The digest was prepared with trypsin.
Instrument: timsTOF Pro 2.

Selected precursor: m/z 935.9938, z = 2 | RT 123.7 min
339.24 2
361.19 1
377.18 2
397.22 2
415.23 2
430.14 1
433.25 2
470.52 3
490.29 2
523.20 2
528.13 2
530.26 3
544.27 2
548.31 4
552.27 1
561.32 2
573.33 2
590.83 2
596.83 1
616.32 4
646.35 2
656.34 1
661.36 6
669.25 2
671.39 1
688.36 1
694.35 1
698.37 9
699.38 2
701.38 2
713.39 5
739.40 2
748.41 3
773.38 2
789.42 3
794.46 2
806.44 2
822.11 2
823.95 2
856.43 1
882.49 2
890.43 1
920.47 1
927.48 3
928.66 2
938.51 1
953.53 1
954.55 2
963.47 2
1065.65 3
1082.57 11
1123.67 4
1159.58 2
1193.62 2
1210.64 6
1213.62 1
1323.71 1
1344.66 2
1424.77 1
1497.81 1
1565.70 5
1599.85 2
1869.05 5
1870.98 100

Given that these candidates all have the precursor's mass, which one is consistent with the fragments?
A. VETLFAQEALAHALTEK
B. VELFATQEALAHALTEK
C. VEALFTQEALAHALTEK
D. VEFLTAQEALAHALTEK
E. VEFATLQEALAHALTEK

It's E: VEFATLQEALAHALTEK.

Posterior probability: 99%
Assignments: 433.25 (y8-NH3++), 490.29 (y4), 530.26 (b5-H2O), 561.32 (y5), 596.83 (y11-H2O++), 661.36 (b6), 698.37 (y6), 739.40 (b14-NH3++), 748.41 (y14++), 789.42 (b7), 882.49 (y8), 927.48 (prec-NH3++), 953.53 (y9), 1082.57 (y10), 1193.62 (y11-NH3), 1210.64 (y11), 1323.71 (y12), 1424.77 (y13), 1870.98 (prec)